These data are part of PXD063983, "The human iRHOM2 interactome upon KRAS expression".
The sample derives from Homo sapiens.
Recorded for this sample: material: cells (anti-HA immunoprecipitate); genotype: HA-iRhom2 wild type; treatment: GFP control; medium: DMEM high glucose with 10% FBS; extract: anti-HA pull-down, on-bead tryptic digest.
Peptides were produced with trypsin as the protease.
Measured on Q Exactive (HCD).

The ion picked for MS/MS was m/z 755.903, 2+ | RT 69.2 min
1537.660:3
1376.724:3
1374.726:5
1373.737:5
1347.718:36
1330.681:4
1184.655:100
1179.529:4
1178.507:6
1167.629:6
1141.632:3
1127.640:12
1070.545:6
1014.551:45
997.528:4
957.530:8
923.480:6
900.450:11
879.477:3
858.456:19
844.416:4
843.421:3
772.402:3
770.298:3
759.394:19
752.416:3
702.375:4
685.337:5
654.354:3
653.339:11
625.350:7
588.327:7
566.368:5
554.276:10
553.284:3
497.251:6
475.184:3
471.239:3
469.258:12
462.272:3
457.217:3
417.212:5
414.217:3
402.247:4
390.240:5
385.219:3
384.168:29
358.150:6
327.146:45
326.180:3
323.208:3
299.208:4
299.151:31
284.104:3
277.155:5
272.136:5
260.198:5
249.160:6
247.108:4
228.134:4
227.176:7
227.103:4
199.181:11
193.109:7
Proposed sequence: (+26)-HYGLGVVGNWLNR
ID confidence: highly likely
Also possible: -
Mods: an acetaldehyde adduct on the N-terminus; Theoretical neutral mass: 1509.7841 Da; Cleavages seen: 10 of 12; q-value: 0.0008; From protein: Inactive rhomboid protein 2 (RHBDF2, Q6PJF5); Position in protein: 368-380; Protein's organism: Homo sapiens
Peak identities: 228.134 LN internal, 272.136 y2-NH3, 299.151 a2, 327.146 b2, 358.150 GNW internal, 384.168 b3, 385.219 y3-NH3, 402.247 y3, 414.217 NWL internal, 469.258 a4, 471.239 GNWL internal, 497.251 b4, 554.276 b5, 588.327 y4, 625.350 a6, 653.339 b6, 685.337 y5-NH3, 702.375 y5, 752.416 b7, 759.394 y6, 858.456 y7, 923.480 b9, 957.530 y8, 997.528 y9-NH3, 1014.551 y9, 1127.640 y10, 1167.629 y11-NH3, 1184.655 y11, 1330.681 y12-NH3, 1347.718 y12